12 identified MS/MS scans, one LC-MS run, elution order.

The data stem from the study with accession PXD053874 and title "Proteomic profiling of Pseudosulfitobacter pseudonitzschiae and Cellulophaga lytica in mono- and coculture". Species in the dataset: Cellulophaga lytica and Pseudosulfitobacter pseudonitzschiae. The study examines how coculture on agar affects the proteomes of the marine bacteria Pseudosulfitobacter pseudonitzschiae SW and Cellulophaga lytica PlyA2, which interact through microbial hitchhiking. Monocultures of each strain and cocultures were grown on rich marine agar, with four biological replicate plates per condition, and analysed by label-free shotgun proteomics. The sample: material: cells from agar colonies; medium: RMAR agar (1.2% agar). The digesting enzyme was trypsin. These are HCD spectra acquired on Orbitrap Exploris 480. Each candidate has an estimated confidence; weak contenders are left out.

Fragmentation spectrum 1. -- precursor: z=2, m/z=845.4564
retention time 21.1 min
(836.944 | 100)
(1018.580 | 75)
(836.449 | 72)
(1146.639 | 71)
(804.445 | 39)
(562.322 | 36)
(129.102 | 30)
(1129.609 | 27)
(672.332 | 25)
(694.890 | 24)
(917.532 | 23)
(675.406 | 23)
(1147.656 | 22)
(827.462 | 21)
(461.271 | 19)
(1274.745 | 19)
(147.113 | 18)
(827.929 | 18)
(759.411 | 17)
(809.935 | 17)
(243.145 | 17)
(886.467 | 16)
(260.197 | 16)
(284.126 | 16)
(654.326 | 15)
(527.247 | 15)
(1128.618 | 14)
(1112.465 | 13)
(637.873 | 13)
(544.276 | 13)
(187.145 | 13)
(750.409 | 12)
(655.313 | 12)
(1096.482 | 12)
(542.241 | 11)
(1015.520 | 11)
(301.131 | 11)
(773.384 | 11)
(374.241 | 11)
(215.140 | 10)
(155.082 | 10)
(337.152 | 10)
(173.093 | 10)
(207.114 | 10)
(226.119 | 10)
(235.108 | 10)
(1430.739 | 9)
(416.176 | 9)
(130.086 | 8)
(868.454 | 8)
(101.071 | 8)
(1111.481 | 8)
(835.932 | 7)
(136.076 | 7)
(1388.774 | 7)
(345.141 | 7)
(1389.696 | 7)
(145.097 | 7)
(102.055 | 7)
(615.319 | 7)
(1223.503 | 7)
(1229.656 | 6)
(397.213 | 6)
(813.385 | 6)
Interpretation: ATENKQTLELTSNLK 0.99
Fragment assignments: 836.944 parent-NH3^2; 1018.580 y9; 836.449 parent-H2O^2; 1146.639 y10; 804.445 y7; 562.322 y5; 129.102 y1-H2O; 1129.609 y10-NH3; 672.332 b6; 694.890 y12^2; 917.532 y8; 675.406 y6; 461.271 y4; 1274.745 y11; 147.113 y1; 759.411 y13^2; 809.935 y14^2; 243.145 NK internal; 886.467 b8; 260.197 y2; 284.126 b3-H2O; 654.326 b6-H2O; 527.247 b5-NH3; 1128.618 y10-H2O; 637.873 y11^2; 544.276 b5; 187.145 TL-CO internal; 750.409 y13-H2O^2; 655.313 b6-NH3; 1015.520 b9; 773.384 b7; 374.241 y3; 215.140 TL internal; 155.082 b2-H2O; 173.093 b2; 1430.739 b13; 416.176 b4; 130.086 y1-NH3; 868.454 b8-H2O; 101.071 imm Q; 1388.774 y12; 345.141 TEN internal; 145.097 a2; 102.055 imm E; 615.319 b11^2; 1229.656 b11

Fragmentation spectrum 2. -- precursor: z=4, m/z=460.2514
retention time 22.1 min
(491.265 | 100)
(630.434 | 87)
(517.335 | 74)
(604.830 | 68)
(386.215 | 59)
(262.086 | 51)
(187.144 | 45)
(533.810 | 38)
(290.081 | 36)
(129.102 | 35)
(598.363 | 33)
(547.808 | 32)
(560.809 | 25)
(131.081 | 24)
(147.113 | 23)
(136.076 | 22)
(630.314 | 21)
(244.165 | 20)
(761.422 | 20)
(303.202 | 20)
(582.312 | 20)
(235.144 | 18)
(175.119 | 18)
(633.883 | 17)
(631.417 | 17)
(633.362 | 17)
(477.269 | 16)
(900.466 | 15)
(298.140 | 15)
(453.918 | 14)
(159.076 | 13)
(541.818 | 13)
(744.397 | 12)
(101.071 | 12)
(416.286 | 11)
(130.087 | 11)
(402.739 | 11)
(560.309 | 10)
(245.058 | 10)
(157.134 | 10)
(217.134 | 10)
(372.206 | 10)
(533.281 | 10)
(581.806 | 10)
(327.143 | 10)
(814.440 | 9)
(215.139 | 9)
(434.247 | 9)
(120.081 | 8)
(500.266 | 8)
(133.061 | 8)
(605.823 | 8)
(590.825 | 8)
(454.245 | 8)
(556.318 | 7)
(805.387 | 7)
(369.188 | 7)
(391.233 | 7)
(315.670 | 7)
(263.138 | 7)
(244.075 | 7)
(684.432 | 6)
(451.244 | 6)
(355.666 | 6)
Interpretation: RIDRPTAGNLNPFPNR 0.90
Fragment assignments: 491.265 b9^2; 604.830 b11^2; 386.215 y3; 547.808 b10^2; 175.119 y1; 533.281 y4; 434.247 b8^2; 120.081 imm F; 369.188 y3-NH3; 315.670 y5^2

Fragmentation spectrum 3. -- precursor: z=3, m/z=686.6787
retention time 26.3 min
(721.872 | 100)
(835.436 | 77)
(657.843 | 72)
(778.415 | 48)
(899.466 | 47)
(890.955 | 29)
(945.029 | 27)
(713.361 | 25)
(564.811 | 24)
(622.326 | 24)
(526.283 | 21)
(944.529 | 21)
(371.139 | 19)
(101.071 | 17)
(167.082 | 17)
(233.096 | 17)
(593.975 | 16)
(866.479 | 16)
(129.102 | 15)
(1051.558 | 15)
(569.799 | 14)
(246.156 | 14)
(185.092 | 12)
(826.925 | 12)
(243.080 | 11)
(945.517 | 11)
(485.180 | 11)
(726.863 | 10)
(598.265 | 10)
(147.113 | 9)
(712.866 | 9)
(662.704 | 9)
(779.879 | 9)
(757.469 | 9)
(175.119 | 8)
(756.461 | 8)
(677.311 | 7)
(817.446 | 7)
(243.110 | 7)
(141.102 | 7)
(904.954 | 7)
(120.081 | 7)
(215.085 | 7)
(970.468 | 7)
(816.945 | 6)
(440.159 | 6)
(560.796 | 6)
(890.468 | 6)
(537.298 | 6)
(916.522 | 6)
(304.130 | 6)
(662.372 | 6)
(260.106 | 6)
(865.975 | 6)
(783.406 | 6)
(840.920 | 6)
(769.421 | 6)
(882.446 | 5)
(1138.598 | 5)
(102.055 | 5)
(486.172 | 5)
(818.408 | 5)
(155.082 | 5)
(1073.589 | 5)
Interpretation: EMQNLQADNERLLQEAR 0.90
Fragment assignments: 721.872 y12^2; 835.436 y14^2; 657.843 y11^2; 778.415 y13^2; 899.466 y15^2; 890.955 y15-NH3^2; 713.361 y12-NH3^2; 564.811 y9^2; 622.326 y10^2; 371.139 b3-H2O; 101.071 imm Q; 233.096 a2; 246.156 y2; 826.925 y14-NH3^2; 243.080 b2-H2O; 485.180 b4-H2O; 598.265 b5-H2O; 712.866 y12-H2O^2; 175.119 y1; 243.110 QN internal; 890.468 y15-H2O^2; 260.106 MQ internal; 102.055 a1

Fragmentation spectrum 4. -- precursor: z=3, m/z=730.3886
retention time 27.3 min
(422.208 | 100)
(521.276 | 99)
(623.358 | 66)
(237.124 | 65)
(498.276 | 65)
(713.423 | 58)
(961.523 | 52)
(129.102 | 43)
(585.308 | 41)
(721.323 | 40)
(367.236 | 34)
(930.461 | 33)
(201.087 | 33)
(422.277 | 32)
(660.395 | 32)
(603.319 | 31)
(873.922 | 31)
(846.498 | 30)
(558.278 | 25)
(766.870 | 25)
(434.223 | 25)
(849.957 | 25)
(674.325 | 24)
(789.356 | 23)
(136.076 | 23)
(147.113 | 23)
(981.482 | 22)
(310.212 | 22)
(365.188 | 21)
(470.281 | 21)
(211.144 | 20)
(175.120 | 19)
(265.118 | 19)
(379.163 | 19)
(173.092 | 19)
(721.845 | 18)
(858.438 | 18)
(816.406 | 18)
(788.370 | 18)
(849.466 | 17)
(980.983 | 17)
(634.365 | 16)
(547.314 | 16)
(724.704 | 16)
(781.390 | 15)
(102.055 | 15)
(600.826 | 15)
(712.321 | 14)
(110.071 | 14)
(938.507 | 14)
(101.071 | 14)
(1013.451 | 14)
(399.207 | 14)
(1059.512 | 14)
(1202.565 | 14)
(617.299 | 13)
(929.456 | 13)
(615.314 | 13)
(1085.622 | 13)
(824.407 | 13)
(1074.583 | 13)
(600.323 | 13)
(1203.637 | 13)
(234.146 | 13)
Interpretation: TYNLHTKQEIDSVLLTGEK 0.99
Fragment assignments: 237.124 a2; 961.523 y9; 129.102 y1-H2O; 660.395 y6; 846.498 y8; 558.278 b9^2; 434.223 y4; 136.076 imm Y; 147.113 y1; 265.118 b2; 379.163 b3; 858.438 b7; 849.466 y15^2; 547.314 y5; 724.704 parent-NH3^3; 102.055 imm E; 110.071 imm H; 101.071 imm Q; 1074.583 y10; 1203.637 y11

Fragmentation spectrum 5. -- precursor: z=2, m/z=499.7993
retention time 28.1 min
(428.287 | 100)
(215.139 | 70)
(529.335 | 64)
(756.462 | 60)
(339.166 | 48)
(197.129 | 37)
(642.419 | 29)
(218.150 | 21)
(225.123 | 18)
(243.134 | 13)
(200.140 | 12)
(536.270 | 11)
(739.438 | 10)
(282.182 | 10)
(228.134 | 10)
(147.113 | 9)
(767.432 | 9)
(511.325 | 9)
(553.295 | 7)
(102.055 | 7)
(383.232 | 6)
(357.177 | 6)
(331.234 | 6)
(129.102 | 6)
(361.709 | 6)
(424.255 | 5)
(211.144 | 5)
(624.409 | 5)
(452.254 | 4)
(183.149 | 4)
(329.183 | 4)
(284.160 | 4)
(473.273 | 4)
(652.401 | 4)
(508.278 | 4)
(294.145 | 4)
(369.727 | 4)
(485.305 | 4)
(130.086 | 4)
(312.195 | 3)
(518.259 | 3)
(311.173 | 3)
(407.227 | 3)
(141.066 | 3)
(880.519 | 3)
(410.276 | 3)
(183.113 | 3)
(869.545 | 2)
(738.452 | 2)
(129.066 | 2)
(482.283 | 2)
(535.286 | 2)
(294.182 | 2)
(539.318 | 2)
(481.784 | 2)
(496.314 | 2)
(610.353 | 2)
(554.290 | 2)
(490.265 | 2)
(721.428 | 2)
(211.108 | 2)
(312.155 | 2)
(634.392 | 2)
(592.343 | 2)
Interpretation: ELNLTPLAK 0.99
Fragment assignments: 428.287 y4; 215.139 a2; 529.335 y5; 756.462 y7; 339.166 b3-H2O; 642.419 y6; 218.150 y2; 225.123 b2-H2O; 243.134 b2; 200.140 y2-H2O; 739.438 y7-NH3; 282.182 PLA internal; 228.134 LN internal; 147.113 y1; 511.325 y5-H2O; 553.295 b5-H2O; 102.055 a1; 383.232 TPLA internal; 357.177 b3; 331.234 y3; 129.102 y1-H2O; 211.144 PL internal; 624.409 y6-H2O; 452.254 b4-H2O; 183.149 PL-CO internal; 329.183 a3; 369.727 y7-H2O^2; 130.086 y1-NH3; 312.195 LTP internal; 410.276 y4-H2O; 869.545 y8; 738.452 y7-H2O; 294.182 LTP-H2O internal

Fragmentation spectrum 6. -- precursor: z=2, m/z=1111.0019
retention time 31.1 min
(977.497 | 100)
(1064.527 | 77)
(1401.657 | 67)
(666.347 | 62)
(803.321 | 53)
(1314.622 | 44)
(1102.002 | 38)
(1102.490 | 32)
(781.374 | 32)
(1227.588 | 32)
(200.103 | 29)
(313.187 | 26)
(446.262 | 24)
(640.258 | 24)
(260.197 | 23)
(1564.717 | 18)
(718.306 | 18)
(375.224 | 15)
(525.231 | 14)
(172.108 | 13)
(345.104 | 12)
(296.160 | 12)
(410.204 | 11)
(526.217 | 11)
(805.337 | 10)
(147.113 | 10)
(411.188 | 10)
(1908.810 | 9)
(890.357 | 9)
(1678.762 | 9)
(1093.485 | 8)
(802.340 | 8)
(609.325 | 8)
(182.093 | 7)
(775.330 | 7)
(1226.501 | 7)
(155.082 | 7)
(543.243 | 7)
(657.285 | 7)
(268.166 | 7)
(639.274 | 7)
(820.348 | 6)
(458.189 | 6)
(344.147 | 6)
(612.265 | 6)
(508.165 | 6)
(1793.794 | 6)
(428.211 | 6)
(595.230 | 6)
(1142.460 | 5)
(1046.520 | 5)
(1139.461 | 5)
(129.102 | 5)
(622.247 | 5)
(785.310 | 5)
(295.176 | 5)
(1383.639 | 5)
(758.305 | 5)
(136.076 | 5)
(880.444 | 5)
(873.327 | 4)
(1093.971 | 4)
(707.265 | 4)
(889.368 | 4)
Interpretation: QAIDDNYSSYSPVDGYADLK 0.99
Fragment assignments: 977.497 y9; 1064.527 y10; 1401.657 y13; 666.347 y6; 803.321 b7-NH3; 1314.622 y12; 1102.002 parent-H2O^2; 1102.490 parent-NH3^2; 781.374 y7; 1227.588 y11; 200.103 b2; 313.187 b3; 446.262 y4; 640.258 b6-NH3; 260.197 y2; 1564.717 y14; 375.224 y3; 525.231 b5-H2O; 172.108 a2; 345.104 DDN internal; 296.160 b3-NH3; 410.204 b4-H2O; 526.217 b5-NH3; 147.113 y1; 411.188 b4-NH3; 1908.810 y17; 890.357 b8-NH3; 1678.762 y15; 802.340 b7-H2O; 609.325 y5; 182.093 b2-H2O; 1226.501 b11-H2O; 543.243 b5; 657.285 b6; 639.274 b6-H2O; 820.348 b7; 458.189 IDDN internal; 344.147 IDD internal; 508.165 DDNY internal; 1793.794 y16; 428.211 b4; 1046.520 y10-H2O; 1139.461 b10-H2O; 129.102 y1-H2O; 295.176 b3-H2O; 1383.639 y13-H2O; 136.076 imm Y; 880.444 y8; 889.368 b8-H2O

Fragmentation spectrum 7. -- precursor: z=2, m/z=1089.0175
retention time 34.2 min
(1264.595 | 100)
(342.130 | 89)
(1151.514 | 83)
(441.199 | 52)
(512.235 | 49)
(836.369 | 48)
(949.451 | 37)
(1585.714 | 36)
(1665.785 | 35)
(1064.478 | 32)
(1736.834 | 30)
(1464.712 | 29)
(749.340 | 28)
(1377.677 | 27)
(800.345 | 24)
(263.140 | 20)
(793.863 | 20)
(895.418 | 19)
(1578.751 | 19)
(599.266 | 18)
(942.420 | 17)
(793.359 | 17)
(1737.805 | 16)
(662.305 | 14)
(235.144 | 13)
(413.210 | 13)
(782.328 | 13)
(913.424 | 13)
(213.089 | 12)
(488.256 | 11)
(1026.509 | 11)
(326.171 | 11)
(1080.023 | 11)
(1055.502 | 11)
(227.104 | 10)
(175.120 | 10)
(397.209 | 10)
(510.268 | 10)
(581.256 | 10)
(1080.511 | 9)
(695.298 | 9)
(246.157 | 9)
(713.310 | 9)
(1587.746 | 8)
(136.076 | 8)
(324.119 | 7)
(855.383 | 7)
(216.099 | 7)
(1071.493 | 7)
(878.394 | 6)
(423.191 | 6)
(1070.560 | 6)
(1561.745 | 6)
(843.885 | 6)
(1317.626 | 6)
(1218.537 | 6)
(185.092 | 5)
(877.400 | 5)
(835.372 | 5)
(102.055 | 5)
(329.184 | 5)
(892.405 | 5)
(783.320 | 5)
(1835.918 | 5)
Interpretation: DPEVASNSILSDLSSC[+71.0371]NQAR 0.90
Fragment assignments: 1264.595 y11; 342.130 b3; 1151.514 y10; 441.199 b4; 512.235 b5; 836.369 y7; 949.451 y8; 1665.785 y15; 1064.478 y9; 1736.834 y16; 1464.712 y13; 749.340 y6; 1377.677 y12; 800.345 b8; 895.418 b9-H2O; 1578.751 y14; 599.266 b6; 662.305 y5; 782.328 b8-H2O; 913.424 b9; 213.089 b2; 488.256 y4; 1026.509 b10; 326.171 PEV internal; 227.104 PE internal; 175.120 y1; 397.209 PEVA internal; 581.256 b6-H2O; 1080.511 parent-NH3^2; 695.298 b7-H2O; 246.157 y2; 713.310 b7; 324.119 b3-H2O; 423.191 b4-H2O; 1561.745 y14-NH3; 185.092 a2; 102.055 imm E; 783.320 b8-NH3

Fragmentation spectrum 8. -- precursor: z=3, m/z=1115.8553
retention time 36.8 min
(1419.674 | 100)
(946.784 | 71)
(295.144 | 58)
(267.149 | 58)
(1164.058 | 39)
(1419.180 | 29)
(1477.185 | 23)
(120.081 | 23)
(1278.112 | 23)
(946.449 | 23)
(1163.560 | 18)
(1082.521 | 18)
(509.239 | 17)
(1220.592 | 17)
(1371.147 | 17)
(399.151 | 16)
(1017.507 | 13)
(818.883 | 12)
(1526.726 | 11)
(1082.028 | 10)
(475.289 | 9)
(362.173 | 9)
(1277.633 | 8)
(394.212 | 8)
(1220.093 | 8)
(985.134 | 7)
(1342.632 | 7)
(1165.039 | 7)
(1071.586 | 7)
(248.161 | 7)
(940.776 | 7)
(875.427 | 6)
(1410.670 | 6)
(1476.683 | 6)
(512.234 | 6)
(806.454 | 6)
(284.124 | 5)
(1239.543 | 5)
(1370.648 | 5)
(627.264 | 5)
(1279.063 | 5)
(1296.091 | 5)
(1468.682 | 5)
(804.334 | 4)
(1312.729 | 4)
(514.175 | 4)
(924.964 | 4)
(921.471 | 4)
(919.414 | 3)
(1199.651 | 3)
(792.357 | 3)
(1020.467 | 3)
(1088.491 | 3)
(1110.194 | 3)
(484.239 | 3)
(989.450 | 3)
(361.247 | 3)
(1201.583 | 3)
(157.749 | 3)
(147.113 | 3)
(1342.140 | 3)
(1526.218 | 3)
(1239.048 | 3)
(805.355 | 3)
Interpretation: FFVDPGEDIYEGQVIGENSRGDDMTVNITK 0.99
Fragment assignments: 295.144 b2; 267.149 a2; 1164.058 y21^2+i; 1419.180 y26^2; 120.081 imm F; 1163.560 y21^2; 1082.521 y20^2+i; 509.239 b4; 1220.592 y22^2+i; 399.151 DPGE internal; 1017.507 y19^2; 818.883 y15^2; 1082.028 y20^2; 475.289 y4; 362.173 FVD internal; 1277.633 y23^2; 394.212 b3; 1220.093 y22^2; 1342.632 y24^2+i; 248.161 y2; 875.427 y16^2; 1410.670 y26-NH3^2; 1476.683 y27^2; 512.234 PGEDI internal; 806.454 y7; 284.124 PGE internal; 1370.648 y25^2; 924.964 y17^2; 921.471 y8; 792.357 b7; 1020.467 b9; 1110.194 parent-NH3^3; 361.247 y3; 147.113 y1; 1342.140 y24^2; 1526.218 y28^2

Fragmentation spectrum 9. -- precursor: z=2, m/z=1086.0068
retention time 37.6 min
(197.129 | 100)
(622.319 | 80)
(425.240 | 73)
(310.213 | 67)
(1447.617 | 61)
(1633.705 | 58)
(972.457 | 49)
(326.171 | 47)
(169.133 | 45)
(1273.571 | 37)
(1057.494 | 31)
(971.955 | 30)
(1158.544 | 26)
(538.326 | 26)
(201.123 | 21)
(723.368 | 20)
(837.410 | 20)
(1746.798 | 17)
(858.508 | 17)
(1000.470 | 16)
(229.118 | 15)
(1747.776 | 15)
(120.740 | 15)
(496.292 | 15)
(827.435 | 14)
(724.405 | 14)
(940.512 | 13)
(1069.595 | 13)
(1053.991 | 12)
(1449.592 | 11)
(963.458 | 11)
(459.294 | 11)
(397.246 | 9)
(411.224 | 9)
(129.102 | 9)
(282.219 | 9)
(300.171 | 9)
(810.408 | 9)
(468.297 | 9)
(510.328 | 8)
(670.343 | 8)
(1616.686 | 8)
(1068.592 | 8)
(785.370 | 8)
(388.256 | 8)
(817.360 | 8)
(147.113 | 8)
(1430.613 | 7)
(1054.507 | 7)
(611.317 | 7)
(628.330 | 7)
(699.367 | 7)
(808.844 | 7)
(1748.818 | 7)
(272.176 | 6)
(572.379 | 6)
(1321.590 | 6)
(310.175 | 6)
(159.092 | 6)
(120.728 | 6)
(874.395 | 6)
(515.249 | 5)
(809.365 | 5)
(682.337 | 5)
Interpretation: DIPVIWC[+71.0371]DTGYNTPNTYK 0.90
Fragment assignments: 197.129 PV internal; 622.319 y5; 425.240 b4; 310.213 IPV internal; 1447.617 y12; 1633.705 y13; 972.457 y16^2+i; 326.171 b3; 169.133 PV-CO internal; 1273.571 y11; 1057.494 y9; 971.955 y16^2; 1158.544 y10; 538.326 b5; 201.123 a2; 723.368 y6; 837.410 y7; 1000.470 y8; 229.118 b2; 496.292 PVIW internal; 724.405 b6; 397.246 a4; 411.224 y3; 129.102 y1-H2O; 300.171 IW internal; 510.328 a5; 670.343 PVIWC[+71.0371] internal; 785.370 PVIWC[+71.0371]D internal; 147.113 y1; 808.844 y13-NH3^2; 272.176 IW-CO internal; 310.175 y2; 159.092 imm W

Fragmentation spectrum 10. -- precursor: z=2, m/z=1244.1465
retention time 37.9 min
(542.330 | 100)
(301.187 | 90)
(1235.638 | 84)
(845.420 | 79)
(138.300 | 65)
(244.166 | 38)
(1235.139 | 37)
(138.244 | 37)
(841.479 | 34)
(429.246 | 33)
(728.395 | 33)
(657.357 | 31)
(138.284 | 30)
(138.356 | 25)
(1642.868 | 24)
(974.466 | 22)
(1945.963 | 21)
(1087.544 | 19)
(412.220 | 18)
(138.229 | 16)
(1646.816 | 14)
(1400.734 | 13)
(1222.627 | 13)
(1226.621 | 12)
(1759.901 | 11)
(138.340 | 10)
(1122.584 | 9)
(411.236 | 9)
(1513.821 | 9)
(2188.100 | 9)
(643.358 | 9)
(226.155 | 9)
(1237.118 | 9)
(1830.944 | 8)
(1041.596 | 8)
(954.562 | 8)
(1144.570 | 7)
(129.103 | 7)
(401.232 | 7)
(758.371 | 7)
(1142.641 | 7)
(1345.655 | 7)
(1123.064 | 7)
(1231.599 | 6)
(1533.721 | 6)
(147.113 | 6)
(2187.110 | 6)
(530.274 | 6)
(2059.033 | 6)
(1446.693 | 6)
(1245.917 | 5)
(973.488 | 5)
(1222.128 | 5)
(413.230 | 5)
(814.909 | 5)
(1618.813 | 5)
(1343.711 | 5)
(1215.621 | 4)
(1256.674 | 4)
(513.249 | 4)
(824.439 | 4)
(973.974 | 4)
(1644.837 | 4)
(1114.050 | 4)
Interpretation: MIRELSDELGSNTSILADLQGPK 0.99
Fragment assignments: 542.330 y5; 301.187 y3; 1235.638 parent-NH3^2; 845.420 b7; 244.166 y2; 1235.139 parent-H2O^2; 841.479 y8; 429.246 y4; 728.395 y7; 657.357 y6; 1642.868 y16; 974.466 b8; 1945.963 b18; 1087.544 b9; 412.220 y4-NH3; 1646.816 b15; 1400.734 y14; 1759.901 b16; 411.236 y4-H2O; 1513.821 y15; 2188.100 b20+i; 643.358 b5; 226.155 y2-H2O; 1830.944 b17; 1041.596 y10; 954.562 y9; 1144.570 b10; 129.103 y1-H2O; 401.232 b3; 1142.641 y11; 1345.655 b12; 1231.599 b11; 1533.721 b14; 147.113 y1; 2187.110 b20; 530.274 b4; 2059.033 b19; 1446.693 b13; 973.488 b18^2; 814.909 b15-H2O^2; 1618.813 a15; 1343.711 y13; 1256.674 y12; 513.249 b4-NH3; 1114.050 b21-NH3^2

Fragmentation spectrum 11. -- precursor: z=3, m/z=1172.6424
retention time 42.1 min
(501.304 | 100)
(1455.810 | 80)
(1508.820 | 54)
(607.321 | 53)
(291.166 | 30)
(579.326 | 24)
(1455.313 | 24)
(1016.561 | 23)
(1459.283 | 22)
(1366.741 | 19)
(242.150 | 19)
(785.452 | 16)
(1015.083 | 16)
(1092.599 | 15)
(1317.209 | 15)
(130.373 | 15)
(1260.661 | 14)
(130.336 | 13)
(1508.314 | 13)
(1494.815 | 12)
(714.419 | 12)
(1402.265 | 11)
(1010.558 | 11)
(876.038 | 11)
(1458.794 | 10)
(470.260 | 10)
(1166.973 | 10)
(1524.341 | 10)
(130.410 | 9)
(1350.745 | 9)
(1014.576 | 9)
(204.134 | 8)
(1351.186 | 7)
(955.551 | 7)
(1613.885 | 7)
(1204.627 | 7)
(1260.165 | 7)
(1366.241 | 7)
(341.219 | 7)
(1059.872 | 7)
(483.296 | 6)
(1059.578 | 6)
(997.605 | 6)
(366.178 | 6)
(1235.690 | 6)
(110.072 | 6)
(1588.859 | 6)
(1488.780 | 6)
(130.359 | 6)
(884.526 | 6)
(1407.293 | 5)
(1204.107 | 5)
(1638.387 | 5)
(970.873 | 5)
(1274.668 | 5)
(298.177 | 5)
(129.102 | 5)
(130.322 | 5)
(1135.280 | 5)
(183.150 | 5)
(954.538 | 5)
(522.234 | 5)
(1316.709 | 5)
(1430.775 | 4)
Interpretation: IQVEHPITEQVVDYDLIREQILVAGGVPISGK 0.90
Fragment assignments: 501.304 y5; 607.321 b5; 291.166 y3; 579.326 a5; 1455.313 y27^2; 1459.283 b26^2+i; 1366.741 b23^2+i; 242.150 b2; 785.452 y9; 1015.083 y19^2+i; 1260.661 b21^2+i; 1508.314 b27^2; 714.419 y8; 1458.794 b26^2; 470.260 b4; 1166.973 parent-NH3^3; 1014.576 y19^2; 204.134 y2; 1260.165 b21^2; 1366.241 b23^2; 341.219 b3; 483.296 y5-H2O; 997.605 y11; 366.178 VEH internal; 110.072 imm H; 1488.780 b13; 884.526 y10; 1274.668 b11; 298.177 PIS internal; 129.102 y1-H2O; 1316.709 b22^2

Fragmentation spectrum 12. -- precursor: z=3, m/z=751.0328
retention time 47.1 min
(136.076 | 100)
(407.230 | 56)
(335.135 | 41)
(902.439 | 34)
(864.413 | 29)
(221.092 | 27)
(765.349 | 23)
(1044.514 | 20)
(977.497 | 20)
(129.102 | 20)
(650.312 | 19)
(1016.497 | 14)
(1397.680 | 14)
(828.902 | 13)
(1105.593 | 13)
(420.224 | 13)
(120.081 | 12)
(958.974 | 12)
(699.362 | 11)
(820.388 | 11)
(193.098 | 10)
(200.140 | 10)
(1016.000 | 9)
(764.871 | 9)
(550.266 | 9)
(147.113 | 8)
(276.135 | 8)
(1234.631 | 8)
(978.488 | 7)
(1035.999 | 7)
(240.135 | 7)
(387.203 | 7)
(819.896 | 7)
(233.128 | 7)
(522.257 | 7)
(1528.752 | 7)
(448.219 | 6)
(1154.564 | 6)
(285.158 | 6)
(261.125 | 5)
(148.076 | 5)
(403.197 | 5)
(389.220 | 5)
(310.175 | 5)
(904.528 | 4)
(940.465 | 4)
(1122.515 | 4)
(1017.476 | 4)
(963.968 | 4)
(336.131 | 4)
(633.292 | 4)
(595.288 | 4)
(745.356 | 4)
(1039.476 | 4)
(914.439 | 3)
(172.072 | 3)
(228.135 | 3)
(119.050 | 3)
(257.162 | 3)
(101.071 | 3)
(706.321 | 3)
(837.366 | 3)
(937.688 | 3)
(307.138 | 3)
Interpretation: YGNLFQMYEKIVDQDPYK 0.99
Fragment assignments: 136.076 imm Y; 407.230 y3; 335.135 b3; 902.439 y14^2; 864.413 y7; 221.092 b2; 765.349 y6; 1044.514 y17^2; 977.497 y8; 129.102 y1-H2O; 650.312 y5; 1016.497 y16^2+i; 1397.680 y11; 828.902 y13^2; 1105.593 y9; 420.224 a4; 120.081 imm F; 958.974 y15^2; 699.362 y11^2; 820.388 y13-NH3^2; 193.098 a2; 200.140 NL-CO internal; 1016.000 y16^2; 764.871 y12^2; 147.113 y1; 276.135 FQ internal; 1234.631 y10; 1035.999 y17-NH3^2; 819.896 y13-H2O^2; 233.128 PY-CO internal; 522.257 y4; 1528.752 y12; 448.219 b4; 285.158 GNL internal; 261.125 PY internal; 389.220 y3-H2O; 310.175 y2; 633.292 y5-NH3; 595.288 b5; 745.356 parent-NH3^3; 172.072 GN internal; 228.135 NL internal; 101.071 imm Q; 706.321 b6-NH3; 837.366 b7-NH3; 307.138 a3